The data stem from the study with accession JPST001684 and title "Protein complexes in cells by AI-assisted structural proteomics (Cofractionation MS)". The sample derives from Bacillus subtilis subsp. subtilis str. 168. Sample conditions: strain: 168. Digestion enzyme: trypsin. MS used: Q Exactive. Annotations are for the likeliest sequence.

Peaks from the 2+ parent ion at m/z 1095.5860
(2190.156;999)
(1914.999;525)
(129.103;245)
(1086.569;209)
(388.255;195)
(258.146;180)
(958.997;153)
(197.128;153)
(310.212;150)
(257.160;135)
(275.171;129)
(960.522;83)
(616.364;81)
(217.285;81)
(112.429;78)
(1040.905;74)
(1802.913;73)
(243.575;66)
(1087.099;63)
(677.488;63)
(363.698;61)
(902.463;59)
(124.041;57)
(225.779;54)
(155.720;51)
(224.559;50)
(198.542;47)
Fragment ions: 129.10 -> y1-H2O, 257.16 -> y2-H2O, 258.15 -> y2-NH3, 275.17 -> y2, 310.21 -> int. PVL, 388.26 -> y3, 616.36 -> y5, 960.52 -> y8, 1086.57 -> p-H2O^2, 1802.91 -> b16, 1915.00 -> y17, 2190.16 -> p
Best match: KFPVLNTSIDDKTDEVIQK
Estimated probability: 0.90
Lower-ranked matches: none
Modified residues: none | Theoretical neutral mass: 2189.1580 Da | Precursor mass error: -0.2 ppm | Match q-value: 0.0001 | Species: Bacillus subtilis | Observed mass: 2189.157 Da | Order taken from the database: K1-F2, P3-D11, K12-D14, E15-V16, Q18-K19